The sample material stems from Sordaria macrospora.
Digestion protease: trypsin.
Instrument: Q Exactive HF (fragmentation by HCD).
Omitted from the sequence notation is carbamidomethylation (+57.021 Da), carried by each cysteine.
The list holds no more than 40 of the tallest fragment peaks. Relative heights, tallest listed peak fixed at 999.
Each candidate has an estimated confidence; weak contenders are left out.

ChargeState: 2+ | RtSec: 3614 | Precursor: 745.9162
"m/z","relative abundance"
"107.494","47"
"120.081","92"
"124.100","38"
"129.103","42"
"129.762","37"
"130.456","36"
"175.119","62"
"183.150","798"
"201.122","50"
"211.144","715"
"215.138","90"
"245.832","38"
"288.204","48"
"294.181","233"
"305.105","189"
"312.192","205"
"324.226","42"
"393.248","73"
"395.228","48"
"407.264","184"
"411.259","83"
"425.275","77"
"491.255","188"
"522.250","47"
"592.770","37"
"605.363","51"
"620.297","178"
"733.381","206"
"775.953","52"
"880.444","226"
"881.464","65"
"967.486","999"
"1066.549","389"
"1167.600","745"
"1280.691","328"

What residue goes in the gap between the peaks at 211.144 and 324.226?
Spacing 113.082 -> leucine or isoleucine (L/I), residue mass 113.084.

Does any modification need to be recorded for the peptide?
None.

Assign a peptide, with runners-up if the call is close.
{"LPITVSFLESGTAR": 0.99}

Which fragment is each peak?
175.12 is y1 | 491.26 is y5 | 620.30 is y6 | 733.38 is y7 | 880.44 is y8 | 967.49 is y9 | 1066.55 is y10 | 1167.60 is y11 | 1280.69 is y12 | 211.14 is b2 | 324.23 is b3 | 425.28 is b4 | 407.26 is b4-18 | 183.15 is a2 | 201.12 is TV internal | 215.14 is IT internal | 294.18 is PIT-18 internal | 312.19 is PIT internal | 411.26 is PITV internal | 120.08 is imm(F)

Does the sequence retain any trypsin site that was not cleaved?
Zero missed sites.